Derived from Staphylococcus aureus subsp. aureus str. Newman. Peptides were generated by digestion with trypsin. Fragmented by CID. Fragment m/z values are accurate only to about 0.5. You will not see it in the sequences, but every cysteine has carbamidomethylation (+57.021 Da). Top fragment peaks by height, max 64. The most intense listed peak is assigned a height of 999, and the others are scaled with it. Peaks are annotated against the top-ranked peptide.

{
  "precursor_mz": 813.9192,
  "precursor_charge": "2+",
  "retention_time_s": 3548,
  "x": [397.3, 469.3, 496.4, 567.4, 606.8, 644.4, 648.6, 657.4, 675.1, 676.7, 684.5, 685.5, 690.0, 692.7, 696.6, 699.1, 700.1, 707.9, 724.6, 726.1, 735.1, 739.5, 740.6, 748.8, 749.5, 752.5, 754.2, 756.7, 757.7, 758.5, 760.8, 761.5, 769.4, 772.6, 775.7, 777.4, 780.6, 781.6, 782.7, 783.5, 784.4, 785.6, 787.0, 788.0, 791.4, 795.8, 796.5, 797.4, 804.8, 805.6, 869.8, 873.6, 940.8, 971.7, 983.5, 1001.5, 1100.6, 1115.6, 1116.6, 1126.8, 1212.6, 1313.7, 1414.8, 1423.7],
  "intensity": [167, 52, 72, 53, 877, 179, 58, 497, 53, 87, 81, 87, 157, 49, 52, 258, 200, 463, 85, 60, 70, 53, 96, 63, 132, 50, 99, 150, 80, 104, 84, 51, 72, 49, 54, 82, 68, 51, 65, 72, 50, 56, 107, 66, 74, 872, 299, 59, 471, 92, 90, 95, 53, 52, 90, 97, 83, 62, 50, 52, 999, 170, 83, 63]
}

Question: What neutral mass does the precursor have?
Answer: 1625.824 Da, the result of (m/z minus 1.00728) times 2.

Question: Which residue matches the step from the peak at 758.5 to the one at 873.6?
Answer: Spacing 115.1 -> aspartate (D), residue mass 115.0.

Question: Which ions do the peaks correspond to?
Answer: 1212.6 is y11, 606.8 is y11^2, 657.4 is y12^2, 804.8 is prec-18^2, 707.9 is y13^2, 699.1 is y13-18^2, 644.4 is y6, 1313.7 is y12, 397.3 is b4-18, 758.5 is y7, 1001.5 is y9, 873.6 is y8, 983.5 is b9, 1414.8 is y13, 1423.7 is b13, 1115.6 is y10, 1116.6 is y10 isotope

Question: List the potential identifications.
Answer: {"IVTTPNQDNPLTEGK": "98%"}

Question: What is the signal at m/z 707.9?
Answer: m/z 707.9 is assigned as y13^2, that is, the last 13 residues (TTPNQDNPLTEGK), charge 2+.